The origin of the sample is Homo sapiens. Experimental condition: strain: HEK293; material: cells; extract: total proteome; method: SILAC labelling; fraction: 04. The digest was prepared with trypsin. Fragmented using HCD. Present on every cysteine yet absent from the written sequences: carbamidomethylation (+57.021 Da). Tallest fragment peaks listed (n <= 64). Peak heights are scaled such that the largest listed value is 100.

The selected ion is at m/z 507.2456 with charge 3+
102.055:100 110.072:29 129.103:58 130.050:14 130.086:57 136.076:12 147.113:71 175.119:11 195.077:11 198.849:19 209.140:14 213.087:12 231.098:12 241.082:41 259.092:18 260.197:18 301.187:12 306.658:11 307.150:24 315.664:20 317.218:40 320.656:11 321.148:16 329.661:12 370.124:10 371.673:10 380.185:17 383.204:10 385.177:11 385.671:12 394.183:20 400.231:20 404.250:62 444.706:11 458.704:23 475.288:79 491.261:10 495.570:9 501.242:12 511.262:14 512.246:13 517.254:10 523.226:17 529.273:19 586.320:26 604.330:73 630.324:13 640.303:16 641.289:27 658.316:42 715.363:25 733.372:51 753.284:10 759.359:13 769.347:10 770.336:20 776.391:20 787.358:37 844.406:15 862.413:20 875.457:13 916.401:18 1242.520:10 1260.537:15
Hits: {"KRDEEEEEASGLK": 0.99}
Chemical formula: C61H102N18O27; Monoisotopic mass: 1518.7162 Da; Precursor error: -0.8 ppm; Backbone bonds with an ion: 10 of 12; Source protein: N-alpha-acetyltransferase 16, NatA auxiliary subunit (NAA16, Q6N069); Location: 627-639; Taxon: Homo sapiens; Observed mass: 1518.715 Da; Residues the ladder does not order: K1-D3
Ion assignments: 102.06 E immonium, 129.10 y1-H2O, 130.09 y1-NH3, 147.11 y1, 231.10 int(EE-CO), 241.08 int(EE-H2O), 259.09 int(EE), 260.20 y2, 317.22 y3, 320.66 b5-H2O^2, 321.15 b5-NH3^2, 329.66 b5^2, 383.20 b3-NH3, 385.18 b6-H2O^2, 385.67 b6-NH3^2, 394.18 b6^2, 400.23 b3, 404.25 y4, 458.70 b7^2, 475.29 y5, 501.24 precursor-H2O^3, 511.26 b4-H2O, 512.25 b4-NH3, 523.23 b8^2, 529.27 b4, 586.32 y6-H2O, 604.33 y6, 630.32 a5, 640.30 b5-H2O, 641.29 b5-NH3, 658.32 b5, 715.36 y7-H2O, 733.37 y7, 759.36 a6, 769.35 b6-H2O, 770.34 b6-NH3, 787.36 b6, 844.41 y8-H2O, 862.41 y8, 916.40 b7, 1242.52 b11-H2O, 1260.54 b11